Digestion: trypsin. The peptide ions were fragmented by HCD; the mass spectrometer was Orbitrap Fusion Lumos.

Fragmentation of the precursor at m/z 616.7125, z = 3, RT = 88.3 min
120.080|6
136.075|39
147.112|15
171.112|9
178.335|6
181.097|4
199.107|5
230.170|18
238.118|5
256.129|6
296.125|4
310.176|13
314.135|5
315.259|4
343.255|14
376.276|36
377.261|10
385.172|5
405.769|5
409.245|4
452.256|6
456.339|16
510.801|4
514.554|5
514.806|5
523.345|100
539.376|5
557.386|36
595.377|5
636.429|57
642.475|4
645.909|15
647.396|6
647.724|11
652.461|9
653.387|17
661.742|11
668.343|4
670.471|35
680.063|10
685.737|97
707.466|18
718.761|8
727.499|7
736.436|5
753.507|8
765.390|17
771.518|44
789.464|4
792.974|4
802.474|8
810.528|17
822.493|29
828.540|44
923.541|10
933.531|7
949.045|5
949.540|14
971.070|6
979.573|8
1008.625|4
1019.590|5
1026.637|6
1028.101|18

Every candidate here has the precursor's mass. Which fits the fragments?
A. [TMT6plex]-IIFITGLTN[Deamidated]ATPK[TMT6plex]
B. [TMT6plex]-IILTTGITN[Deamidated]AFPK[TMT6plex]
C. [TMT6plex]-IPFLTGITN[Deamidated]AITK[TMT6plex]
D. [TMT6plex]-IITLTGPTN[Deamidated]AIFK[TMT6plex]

D
The counts of b and y ions that match are 3 for A, 7 for B, 2 for C and 14 for D.

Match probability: 99%
Fragment assignments: 120.080 [F immonium], 171.112 [int(PT-CO)], 181.097 [int(PT-H2O)], 199.107 [int(PT)], 230.170 [cleaved tag], 238.118 [int(TGP-H2O)], 256.129 [int(TGP)], 296.125 [int(PTN[Deamidated]-H2O)], 314.135 [int(PTN[Deamidated])], 315.259 [a1], 343.255 [b1], 376.276 [y1], 385.172 [int(PTN[Deamidated]A)], 456.339 [b2], 510.801 [y7++], 523.345 [y2], 539.376 [b3-H2O], 557.386 [b3], 636.429 [y3], 642.475 [a4], 652.461 [b4-H2O], 670.471 [b4], 707.466 [y4], 753.507 [b5-H2O], 771.518 [b5], 810.528 [b6-H2O], 822.493 [y5], 828.540 [b6], 923.541 [y6], 1008.625 [b8-H2O], 1026.637 [b8]